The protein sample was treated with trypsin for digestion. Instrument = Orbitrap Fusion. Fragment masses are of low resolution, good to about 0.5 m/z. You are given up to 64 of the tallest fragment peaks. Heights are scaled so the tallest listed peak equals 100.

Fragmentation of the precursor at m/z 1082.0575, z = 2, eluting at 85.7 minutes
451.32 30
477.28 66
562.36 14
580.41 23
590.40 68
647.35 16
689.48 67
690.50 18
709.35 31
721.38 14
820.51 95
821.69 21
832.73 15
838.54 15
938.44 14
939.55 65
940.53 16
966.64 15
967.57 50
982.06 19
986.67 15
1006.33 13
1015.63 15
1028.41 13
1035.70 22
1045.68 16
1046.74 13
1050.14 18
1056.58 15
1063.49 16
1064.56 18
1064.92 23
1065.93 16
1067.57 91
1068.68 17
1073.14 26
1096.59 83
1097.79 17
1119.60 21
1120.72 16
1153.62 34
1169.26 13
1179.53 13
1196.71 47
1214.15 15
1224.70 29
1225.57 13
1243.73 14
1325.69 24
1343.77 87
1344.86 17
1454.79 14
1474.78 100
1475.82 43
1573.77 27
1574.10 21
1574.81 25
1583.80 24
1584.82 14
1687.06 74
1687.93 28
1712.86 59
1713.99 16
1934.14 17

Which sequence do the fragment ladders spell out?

The neutral mass calculated from the precursor m/z 1082.0575 and charge 2+ is 2162.100 Da.

Start at 19.018 (water plus a proton) and follow the y series from the C-terminus:
y1 451.32: +432.30 = K(+304.21)
y2 580.41: +129.09 = E
y3 709.35: +128.94 = E
y4 838.54: +129.19 = E
y5 939.55: +101.01 = T
y 1067.57: +128.02 = possibly Q, or A + G (order not shown)
y 1196.71: +129.14 = E
y 1343.77: +147.06 = F
y 1474.78: +131.01 = M
y 1573.77: +98.99 = V
y 1687.06: +113.29 = L/I
From the last y ion to the whole peptide (MH+): 476.05 = possibly A + T, or D + G, after taking off the terminal +304.21 (order not shown)

Reading the b ions from the N-terminus, with a proton (1.007) as the start:
b2 477.28: +476.27 = possibly A + T, or D + G, after taking off the terminal +304.21 (order not shown)
b3 590.40: +113.12 = L/I
b4 689.48: +99.08 = V
b5 820.51: +131.03 = M
b6 967.57: +147.06 = F
b7 1096.59: +129.02 = E
b8 1153.62: +57.03 = G
b9 1224.70: +71.08 = A
b10 1325.69: +100.99 = T
b11 1454.79: +129.10 = E
b12 1583.80: +129.01 = E
b13 1712.86: +129.06 = E
Taking water and the last b ion from MH+ leaves 432.24 = K(+304.21)

These singly charged ions give only part of the sequence: [gap 476.27]LVMFEGATEEEK(+304.21). L stands for leucine or isoleucine, which have the same mass.

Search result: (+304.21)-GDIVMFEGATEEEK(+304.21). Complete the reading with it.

(+304.21)-GD accounts for the 476.27 gap (calc. 476.256).
Total: 2162.106 Da calculated, 2162.100 Da from the precursor.

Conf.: confident
Assignments: 1474.78 y10, 820.51 b5, 1067.57 y7, 1343.77 y9, 1096.59 b7, 1687.06 y12, 590.40 b3, 689.48 b4, 477.28 b2, 939.55 y5, 1712.86 b13, 967.57 b6, 1196.71 y8, 1475.82 y10 isotope, 1153.62 b8, 709.35 y3, 451.32 y1, 1224.70 b9, 1687.93 y12 isotope, 1573.77 y11, 1073.14 precursor-18^2, 1583.80 b12, 1325.69 b10, 580.41 y2, 821.69 b5 isotope, 690.50 b4 isotope, 1344.86 y9 isotope, 1068.68 y7 isotope, 1097.79 b7 isotope, 940.53 y5 isotope, 1713.99 b13 isotope, 838.54 y4, 562.36 a3 or y2-18, 1454.79 b11, 1584.82 b12 isotope, 1225.57 b9 isotope, 1179.53 y8-17